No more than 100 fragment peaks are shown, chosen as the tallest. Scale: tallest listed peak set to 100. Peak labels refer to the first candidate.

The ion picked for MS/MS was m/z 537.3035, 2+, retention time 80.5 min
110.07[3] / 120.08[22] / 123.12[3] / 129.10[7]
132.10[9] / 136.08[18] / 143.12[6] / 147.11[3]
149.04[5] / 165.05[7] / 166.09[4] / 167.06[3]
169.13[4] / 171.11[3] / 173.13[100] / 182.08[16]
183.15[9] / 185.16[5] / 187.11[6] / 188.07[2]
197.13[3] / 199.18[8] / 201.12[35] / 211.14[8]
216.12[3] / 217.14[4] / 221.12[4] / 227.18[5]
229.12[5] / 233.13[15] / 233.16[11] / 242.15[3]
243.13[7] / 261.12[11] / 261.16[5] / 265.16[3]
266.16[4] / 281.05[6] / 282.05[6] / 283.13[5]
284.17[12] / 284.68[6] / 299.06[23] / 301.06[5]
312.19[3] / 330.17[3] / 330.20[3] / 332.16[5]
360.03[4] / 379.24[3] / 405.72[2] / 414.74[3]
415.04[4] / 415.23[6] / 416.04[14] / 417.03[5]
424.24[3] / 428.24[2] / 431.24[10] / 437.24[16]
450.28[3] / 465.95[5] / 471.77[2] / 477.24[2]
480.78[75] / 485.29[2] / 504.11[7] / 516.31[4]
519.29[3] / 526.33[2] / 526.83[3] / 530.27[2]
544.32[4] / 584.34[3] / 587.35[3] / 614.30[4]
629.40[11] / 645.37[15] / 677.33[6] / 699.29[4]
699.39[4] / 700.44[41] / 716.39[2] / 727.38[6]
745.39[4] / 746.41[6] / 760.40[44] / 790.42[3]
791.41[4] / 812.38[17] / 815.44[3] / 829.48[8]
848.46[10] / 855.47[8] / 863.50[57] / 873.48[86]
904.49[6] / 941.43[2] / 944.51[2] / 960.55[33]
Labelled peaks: y1 +K at 147.11; y2 +H at 284.17; y3 +F at 431.24; y4 +I at 544.32; y5 +T at 645.37; y6 +D at 760.40; y7 +L at 873.48; y7 2+ at 437.24; b2 +SI at 201.12; y1-H2O at 129.10; y2-H2O at 266.16; y7-H2O at 855.47; y7-H2O 2+ at 428.24; a2 at 173.13; LDT internal at 330.17; DTIF internal at 477.24; immonium H at 110.07; immonium F at 120.08
First choice: SILDTIFHK
Estimated probability: 0.99
PTMs: none | Theoretical neutral mass: 1072.5917 Da | Share of listed intensity explained: 37% | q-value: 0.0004 | Observed mass: 1072.592 Da
Another precursor seems to contribute: IPYALRVEL (2+, m/z 537.32): y1 at 132.10; b2 at 211.14; y4 at 516.31; y5 at 629.40; y6 at 700.44; y7 at 863.50; y8 at 960.55

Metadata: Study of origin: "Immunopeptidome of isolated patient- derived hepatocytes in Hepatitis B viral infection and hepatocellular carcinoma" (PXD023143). Species sampled: Homo sapiens. Peptides analyzed as is, no protease digest. Fragmentation by HCD; spectra measured on Orbitrap Fusion Lumos.